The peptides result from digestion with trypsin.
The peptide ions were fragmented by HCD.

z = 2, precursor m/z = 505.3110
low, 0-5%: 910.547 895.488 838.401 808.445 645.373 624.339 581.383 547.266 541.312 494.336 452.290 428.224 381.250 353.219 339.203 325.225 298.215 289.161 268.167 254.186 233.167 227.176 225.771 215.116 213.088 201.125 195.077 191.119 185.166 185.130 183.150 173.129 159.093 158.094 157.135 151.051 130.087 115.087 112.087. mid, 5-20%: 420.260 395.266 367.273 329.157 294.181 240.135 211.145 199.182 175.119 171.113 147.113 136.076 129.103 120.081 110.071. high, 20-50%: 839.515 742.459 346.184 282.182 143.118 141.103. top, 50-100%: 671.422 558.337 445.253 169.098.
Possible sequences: {"VAPAIIVGGGR": "firm, 99%"}
PTMs: none
Elemental formula: C45H80N14O12
Cleavages seen: 9 of 10
Precursor neutral mass: 1008.607 Da
Residues whose order the peaks leave open: none
Marked peaks:
| m/z | ion |
|---|---|
| 175.12 | y1 |
| 289.16 | y3 |
| 346.18 | y4 |
| 445.25 | y5 |
| 558.34 | y6 |
| 671.42 | y7 |
| 742.46 | y8 |
| 839.52 | y9 |
| 420.26 | y9++ |
| 910.55 | y10 |
| 171.11 | b2 |
| 268.17 | b3 |
| 339.20 | b4 |
| 452.29 | b5 |
| 158.09 | y1-NH3 |
| 215.12 | y2-NH3 |
| 329.16 | y4-NH3 |
| 428.22 | y5-NH3 |
| 541.31 | y6-NH3 |
| 143.12 | a2 |
| 141.10 | internal-AP-CO |
| 157.14 | internal-AI-CO |
| 169.10 | internal-AP |
| 185.13 | internal-AI |
| 199.18 | internal-II-CO |
| 227.18 | internal-II |
| 240.14 | internal-APA |
| 282.18 | internal-PAI |
| 298.22 | internal-AII |
| 353.22 | internal-APAI |
| 395.27 | internal-PAII |
| 494.34 | internal-PAIIV |
| 112.09 | immonium R-NH3 |